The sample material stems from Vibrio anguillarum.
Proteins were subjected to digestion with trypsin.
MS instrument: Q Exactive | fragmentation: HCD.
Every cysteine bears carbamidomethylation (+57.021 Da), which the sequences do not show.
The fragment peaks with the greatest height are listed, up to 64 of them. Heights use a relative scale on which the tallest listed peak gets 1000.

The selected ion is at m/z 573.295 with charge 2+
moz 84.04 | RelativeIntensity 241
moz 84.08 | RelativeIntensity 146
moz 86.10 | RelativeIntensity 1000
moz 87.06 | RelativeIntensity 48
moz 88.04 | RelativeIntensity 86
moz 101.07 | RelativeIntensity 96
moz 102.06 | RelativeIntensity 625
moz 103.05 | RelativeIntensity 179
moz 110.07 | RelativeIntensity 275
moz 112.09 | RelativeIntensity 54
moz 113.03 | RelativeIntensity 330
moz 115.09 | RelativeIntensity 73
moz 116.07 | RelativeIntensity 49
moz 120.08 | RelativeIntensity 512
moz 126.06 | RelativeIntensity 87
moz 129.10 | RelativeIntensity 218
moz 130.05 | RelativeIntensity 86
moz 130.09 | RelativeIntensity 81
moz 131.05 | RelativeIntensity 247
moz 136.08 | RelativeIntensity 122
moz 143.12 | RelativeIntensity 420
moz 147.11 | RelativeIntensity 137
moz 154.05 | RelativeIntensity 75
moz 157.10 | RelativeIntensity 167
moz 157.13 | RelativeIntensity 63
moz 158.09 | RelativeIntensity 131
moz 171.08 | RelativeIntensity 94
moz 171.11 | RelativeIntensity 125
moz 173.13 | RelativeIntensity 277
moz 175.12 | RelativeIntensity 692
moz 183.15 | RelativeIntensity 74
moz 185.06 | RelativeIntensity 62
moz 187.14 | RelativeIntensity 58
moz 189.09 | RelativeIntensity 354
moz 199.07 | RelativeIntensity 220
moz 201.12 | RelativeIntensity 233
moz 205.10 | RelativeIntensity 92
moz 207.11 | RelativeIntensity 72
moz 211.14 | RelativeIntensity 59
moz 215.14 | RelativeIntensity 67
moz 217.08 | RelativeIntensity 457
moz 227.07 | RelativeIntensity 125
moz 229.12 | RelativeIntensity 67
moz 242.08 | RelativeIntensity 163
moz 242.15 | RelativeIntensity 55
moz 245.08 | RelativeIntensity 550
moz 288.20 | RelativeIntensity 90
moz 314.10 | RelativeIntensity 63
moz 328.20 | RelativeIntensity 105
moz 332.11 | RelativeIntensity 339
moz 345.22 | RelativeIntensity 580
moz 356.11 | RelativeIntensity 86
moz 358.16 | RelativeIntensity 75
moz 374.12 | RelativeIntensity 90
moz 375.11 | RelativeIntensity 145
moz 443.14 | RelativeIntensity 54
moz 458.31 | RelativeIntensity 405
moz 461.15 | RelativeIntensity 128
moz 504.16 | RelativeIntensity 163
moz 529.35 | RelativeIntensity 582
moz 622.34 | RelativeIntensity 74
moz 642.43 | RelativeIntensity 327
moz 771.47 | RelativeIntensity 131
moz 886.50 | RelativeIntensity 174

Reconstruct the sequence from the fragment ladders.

The precursor ion (m/z 573.295, charge 2+) has a neutral mass of 1144.575 Da.

y series read C-terminus first; origin at water plus a proton (19.018):
y1 175.12: +156.10 = R
y2 288.20: +113.08 = L/I
y3 345.22: +57.02 = G
y4 458.31: +113.09 = L/I
y5 529.35: +71.04 = A
y6 642.43: +113.08 = L/I
y7 771.47: +129.04 = E
y8 886.50: +115.03 = D
Taking the last y ion from MH+ leaves 259.08 = a gap that may be C(+57.02) + V, or M + Q (this step gives no order)

b series, N-terminal end first, starting from the mass of a proton (1.007):
b1 131.05: +130.04 = S with the terminal +43.01
b3 375.11: +244.06 = a gap that may be D + E (this step gives no order)
b4 504.16: +129.05 = E

b 131.05 plus y 886.50 differs from the neutral mass plus two protons by 129.04 = E

The peptide matched here is [Carbamyl]-SEDELALGLR; its mass is calculated as 1144.572 Da. Telling L from I takes more than these masses.

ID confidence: high
Marked peaks: 175.12 [y(1)], 288.20 [y(2)], 345.22 [y(3)], 458.31 [y(4)], 529.35 [y(5)], 642.43 [y(6)], 771.47 [y(7)], 886.50 [y(8)], 131.05 [b(1)], 375.11 [b(3)], 504.16 [b(4)], 158.09 [y(1)-NH3], 328.20 [y(3)-NH3], 242.08 [b(2)-H2O], 103.05 [a(1)], 242.15 [ALG internal], 356.11 [EDE-H2O internal], 358.16 [DEL internal], 374.12 [EDE internal], 84.04 [imm E-H2O], 86.10 [imm L/I], 88.04 [imm D], 102.06 [imm E], 112.09 [imm R-NH3]